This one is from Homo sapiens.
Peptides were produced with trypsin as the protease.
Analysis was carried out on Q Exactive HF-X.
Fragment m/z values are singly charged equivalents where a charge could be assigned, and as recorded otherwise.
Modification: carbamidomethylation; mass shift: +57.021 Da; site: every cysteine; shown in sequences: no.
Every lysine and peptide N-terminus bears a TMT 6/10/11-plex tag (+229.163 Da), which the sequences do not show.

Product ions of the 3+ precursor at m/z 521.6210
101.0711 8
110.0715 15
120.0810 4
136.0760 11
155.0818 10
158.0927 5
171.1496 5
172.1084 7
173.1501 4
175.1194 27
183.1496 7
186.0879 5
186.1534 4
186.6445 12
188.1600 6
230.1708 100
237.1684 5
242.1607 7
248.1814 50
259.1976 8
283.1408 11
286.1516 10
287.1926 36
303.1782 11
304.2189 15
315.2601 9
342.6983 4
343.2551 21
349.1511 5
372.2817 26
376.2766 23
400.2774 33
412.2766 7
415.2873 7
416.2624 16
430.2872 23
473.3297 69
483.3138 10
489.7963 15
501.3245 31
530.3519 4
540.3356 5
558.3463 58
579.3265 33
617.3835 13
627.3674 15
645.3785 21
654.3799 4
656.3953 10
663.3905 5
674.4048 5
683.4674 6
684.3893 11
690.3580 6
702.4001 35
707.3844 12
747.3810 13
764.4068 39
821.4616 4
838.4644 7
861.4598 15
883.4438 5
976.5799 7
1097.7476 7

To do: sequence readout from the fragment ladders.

Precursor record: m/z 521.6210 | charge 3+ | neutral mass 1561.841 Da.

y-ion series, C-terminus onward, starting at 19.018 (water plus a proton):
y1 175.1194: +156.1016 = R
y2 303.1782: +128.0588 = Q
y3 416.2624: +113.0842 = L/I
y4 579.3265: +163.0641 = Y
y5 707.3844: +128.0579 = Q
y6 764.4068: +57.0224 = G
y7 861.4598: +97.0530 = P
Intact peptide (MH+) less the final y ion: 701.39 = a gap, left open

The b ladder begins at 1.007 (a proton) and is read from the N-terminus:
b1 343.2551: +342.2478 = L/I with the terminal +229.16
b2 430.2872: +87.0321 = S
b3 501.3245: +71.0373 = A
b4 558.3463: +57.0218 = G
b5 645.3785: +87.0322 = S
b6 702.4001: +57.0216 = G

The assignment is LSAGSGPGQYLQR, and calculation gives its mass as 1561.842 Da. The mass differences alone cannot distinguish L from I.

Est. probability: 99%
Assigned peaks: whole tag (230.1708) | a3 (473.3297) | b4 (558.3463) | y6 (764.4068) | b6 (702.4001) | y4 (579.3265) | b3 (501.3245) | y1 (175.1194) | b2 (430.2872) | b5 (645.3785) | b1 (343.2551) | y3 (416.2624) | b5-18 (627.3674) | y7 (861.4598) | a5 (617.3835) | y6-17 (747.3810) | y5 (707.3844) | b6-18 (684.3893) | internal-PGQ (283.1408) | y2 (303.1782) | immonium Y (136.0760) | y2-17 (286.1516) | internal-GP (155.0818) | b3-18 (483.3138) | a1 (315.2601) | immonium Q (101.0711) | b2-18 (412.2766) | b8-18 (838.4644) | y5-17 (690.3580) | a6 (674.4048) | internal-GQ (186.0879) | internal-GQY (349.1511) | b4-18 (540.3356) | y1-17 (158.0927) | a4 (530.3519)